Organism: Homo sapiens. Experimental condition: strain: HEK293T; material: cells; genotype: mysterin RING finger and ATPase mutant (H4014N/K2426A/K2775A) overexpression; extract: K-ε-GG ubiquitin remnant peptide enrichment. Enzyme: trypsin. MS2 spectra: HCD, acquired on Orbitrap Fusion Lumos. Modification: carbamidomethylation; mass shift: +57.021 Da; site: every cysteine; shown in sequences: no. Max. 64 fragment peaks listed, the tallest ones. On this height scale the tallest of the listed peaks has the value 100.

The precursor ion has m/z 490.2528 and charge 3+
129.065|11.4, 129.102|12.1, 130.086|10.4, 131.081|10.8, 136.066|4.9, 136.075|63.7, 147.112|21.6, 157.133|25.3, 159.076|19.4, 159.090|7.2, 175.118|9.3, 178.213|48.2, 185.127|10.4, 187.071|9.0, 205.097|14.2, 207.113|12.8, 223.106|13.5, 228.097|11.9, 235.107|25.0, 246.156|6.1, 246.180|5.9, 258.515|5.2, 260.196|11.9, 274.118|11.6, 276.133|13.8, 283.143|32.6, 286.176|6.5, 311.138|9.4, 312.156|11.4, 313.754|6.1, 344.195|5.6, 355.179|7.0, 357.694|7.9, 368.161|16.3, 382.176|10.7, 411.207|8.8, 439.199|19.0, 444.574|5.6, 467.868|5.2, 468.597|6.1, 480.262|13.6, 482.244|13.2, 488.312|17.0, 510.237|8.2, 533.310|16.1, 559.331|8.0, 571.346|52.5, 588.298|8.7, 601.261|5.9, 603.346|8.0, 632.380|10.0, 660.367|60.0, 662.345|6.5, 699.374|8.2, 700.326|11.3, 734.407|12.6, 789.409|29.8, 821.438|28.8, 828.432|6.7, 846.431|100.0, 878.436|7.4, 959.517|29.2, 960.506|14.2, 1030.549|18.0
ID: AGFYALGEGDK(gg)VK [99%]
Chemical formula: C66H101N17O21; Explained intensity: 61%; Bond coverage: 11 of 12; Protein match: E3 ubiquitin-protein ligase XIAP (XIAP, P98170); Location: 287-299; Protein's organism: Homo sapiens; Residues the ladder does not order: A1-G2
Fragment ions: 129.065 b2, 129.102 y1-18, 130.086 y1-17, 136.075 immonium Y, 147.112 y1, 157.133 int AL-28, 159.076 int GE-28, 185.127 int AL, 187.071 int GE, 205.097 int GF, 207.113 int YA-28, 235.107 int YA, 246.180 y2, 276.133 b3, 283.143 int FY-28, 311.138 int FY, 368.161 int GFY, 382.176 int FYA, 439.199 b4, 480.262 y8^2, 488.312 y3, 510.237 b5, 588.298 y10-18^2, 603.346 y4, 660.367 y5, 789.409 y6, 828.432 y7-18, 846.431 y7, 959.517 y8, 1030.549 y9